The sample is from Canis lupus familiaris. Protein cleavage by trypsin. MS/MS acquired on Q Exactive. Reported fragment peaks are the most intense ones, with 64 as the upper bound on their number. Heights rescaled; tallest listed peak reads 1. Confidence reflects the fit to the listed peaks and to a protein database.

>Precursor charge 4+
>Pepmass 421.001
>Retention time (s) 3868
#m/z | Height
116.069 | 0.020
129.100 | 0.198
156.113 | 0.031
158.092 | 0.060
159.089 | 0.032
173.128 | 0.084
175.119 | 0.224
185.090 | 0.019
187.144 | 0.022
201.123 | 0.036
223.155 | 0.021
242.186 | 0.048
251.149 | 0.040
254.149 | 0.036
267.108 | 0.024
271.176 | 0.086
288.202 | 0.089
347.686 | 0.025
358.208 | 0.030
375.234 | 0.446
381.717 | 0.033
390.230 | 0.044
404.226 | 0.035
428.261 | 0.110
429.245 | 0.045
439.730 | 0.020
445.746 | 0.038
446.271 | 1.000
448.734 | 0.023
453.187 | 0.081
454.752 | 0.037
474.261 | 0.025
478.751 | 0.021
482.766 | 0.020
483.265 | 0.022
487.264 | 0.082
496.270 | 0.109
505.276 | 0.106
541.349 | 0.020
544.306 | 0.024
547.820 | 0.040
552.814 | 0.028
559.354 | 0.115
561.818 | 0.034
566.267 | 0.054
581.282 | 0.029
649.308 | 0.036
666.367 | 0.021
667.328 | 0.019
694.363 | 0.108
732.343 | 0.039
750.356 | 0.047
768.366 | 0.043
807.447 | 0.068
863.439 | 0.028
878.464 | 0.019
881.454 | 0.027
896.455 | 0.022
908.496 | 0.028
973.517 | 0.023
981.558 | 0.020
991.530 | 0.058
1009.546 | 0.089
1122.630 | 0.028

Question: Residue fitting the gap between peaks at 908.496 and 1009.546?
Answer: The residue mass of threonine (T) is 101.048, which matches the gap of 101.050.

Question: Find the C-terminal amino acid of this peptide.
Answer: R = arginine.

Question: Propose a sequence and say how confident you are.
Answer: LKWEHITTLIASLR
Conf.: secure

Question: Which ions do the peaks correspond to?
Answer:
mz,ion
446.271,y4
375.234,y3
175.119,y1
559.354,y5
428.261,b3
496.270,b8-H2O++
694.363,b5
505.276,b8++
1009.546,b8
288.202,y2
271.176,y2-NH3
173.128,int. SL-CO
453.187,int. WEH
807.447,b6
158.092,y1-NH3
991.530,b8-H2O
566.267,int. WEHI
242.186,b2
429.245,y4-NH3
251.149,int. HI
445.746,b7-H2O++
454.752,b7++
201.123,int. SL
404.226,b6++
561.818,b9++
159.089,Imm-W
358.208,y3-NH3
581.282,int. KWEH
908.496,b7
1122.630,b9
552.814,b9-H2O++
347.686,b5++
267.108,int. EH
223.155,int. HI-CO
666.367,a5
541.349,y5-H2O